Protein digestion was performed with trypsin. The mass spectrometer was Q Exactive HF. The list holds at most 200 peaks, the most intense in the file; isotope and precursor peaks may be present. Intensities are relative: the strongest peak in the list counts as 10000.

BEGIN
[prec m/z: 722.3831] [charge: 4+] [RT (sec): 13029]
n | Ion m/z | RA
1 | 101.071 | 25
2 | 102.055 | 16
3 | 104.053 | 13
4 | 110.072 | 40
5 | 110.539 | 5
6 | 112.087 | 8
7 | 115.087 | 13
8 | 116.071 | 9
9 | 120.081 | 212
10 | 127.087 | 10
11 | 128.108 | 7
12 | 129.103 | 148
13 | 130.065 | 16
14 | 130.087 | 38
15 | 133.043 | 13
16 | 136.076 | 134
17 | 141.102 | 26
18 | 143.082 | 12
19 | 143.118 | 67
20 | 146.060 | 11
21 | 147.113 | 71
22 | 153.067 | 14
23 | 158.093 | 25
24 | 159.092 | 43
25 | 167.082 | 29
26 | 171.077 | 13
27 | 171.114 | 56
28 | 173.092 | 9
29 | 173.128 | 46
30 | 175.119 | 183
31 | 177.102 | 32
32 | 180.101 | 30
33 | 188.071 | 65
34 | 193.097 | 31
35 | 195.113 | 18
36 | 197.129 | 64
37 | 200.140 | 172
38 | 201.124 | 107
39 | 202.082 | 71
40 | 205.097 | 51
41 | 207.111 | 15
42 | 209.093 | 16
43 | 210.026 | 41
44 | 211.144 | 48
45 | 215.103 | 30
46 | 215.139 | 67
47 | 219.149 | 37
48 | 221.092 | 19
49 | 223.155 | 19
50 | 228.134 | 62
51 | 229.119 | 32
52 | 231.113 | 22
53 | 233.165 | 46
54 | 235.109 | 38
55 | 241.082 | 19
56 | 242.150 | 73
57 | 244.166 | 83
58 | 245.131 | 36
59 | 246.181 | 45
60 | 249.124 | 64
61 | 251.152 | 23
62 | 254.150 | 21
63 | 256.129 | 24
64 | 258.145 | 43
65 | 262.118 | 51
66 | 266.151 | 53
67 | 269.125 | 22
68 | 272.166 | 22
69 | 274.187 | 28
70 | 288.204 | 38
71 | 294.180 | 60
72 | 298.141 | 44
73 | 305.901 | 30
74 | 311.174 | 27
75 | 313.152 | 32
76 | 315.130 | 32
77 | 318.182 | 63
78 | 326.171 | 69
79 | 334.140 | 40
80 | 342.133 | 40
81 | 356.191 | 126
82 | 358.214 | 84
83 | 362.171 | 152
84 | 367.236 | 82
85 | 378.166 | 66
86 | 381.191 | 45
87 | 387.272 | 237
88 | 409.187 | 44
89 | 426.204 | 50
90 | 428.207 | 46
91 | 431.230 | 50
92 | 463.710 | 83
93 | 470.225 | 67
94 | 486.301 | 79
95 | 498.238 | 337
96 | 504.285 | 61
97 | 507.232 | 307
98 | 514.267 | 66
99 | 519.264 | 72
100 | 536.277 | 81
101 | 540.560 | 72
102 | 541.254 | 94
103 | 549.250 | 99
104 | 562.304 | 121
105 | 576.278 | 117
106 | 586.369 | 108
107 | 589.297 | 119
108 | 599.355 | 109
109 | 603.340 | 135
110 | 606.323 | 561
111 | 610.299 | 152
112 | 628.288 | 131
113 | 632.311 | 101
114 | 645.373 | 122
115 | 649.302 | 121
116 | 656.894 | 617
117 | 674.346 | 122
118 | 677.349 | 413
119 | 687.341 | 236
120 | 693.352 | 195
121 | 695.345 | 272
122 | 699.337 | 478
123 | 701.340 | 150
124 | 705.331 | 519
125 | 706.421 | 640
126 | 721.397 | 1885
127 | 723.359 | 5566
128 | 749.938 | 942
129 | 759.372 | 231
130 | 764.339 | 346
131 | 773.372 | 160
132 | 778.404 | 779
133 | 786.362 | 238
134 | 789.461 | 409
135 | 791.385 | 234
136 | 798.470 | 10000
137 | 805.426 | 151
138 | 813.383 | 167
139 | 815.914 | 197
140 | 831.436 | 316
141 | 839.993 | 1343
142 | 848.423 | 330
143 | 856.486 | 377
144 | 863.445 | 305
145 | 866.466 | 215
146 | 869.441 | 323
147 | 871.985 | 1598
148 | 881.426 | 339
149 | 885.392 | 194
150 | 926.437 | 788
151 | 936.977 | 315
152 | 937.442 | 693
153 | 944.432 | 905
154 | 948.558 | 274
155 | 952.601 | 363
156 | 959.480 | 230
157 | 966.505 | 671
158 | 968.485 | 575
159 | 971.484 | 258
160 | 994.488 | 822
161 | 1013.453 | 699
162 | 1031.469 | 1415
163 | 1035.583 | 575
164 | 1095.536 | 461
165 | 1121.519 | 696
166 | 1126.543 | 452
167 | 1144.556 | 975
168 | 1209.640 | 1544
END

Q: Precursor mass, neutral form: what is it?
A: Multiplying (m/z − 1.00728) by 4 gives a neutral mass of 2885.503 Da.

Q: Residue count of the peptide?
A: 27 residues in total.

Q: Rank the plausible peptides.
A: KPEDGTASGTSLM(ox)PSVFLSPLRPDLVR
Confidence in the match: 0.99

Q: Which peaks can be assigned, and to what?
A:
immonium E: 102.055
immonium M: 104.053
immonium R-NH3: 112.087
immonium F: 120.081
y1-NH3: 158.093
internal-TA: 173.092
internal-SL-CO: 173.128
y1: 175.119
internal-SL: 201.124
internal-PL: 211.144
internal-DL: 229.119
y2: 274.187
internal-PDL: 326.171
internal-PED: 342.133
y3: 387.272
internal-PSVF: 431.230
b10-H2O^2+: 463.710
b4: 470.225
b11-H2O^2+: 507.232
y5: 599.355
b6: 628.288
y11^2+: 656.894
b7: 699.337
y12^2+: 706.421
y13^2+: 749.938
b8: 786.362
y14-H2O^2+: 789.461
y14^2+: 798.470
y15^2+: 871.985
b10-H2O: 926.437
b10: 944.432
y8-NH3: 948.558
b11-H2O: 1013.453
b11: 1031.469
y9-NH3: 1035.583
b12-H2O: 1126.543
b12: 1144.556

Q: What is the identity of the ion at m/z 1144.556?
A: Peak m/z 1144.556 -> b12: the first 12 residues (KPEDGTASGTSL), charge 1+.

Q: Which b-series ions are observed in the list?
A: b4, b6, b7, b8, b10, b11 and b12.

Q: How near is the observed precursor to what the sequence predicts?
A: Referenced to the computed m/z of 722.3812, the error is +2.6 ppm.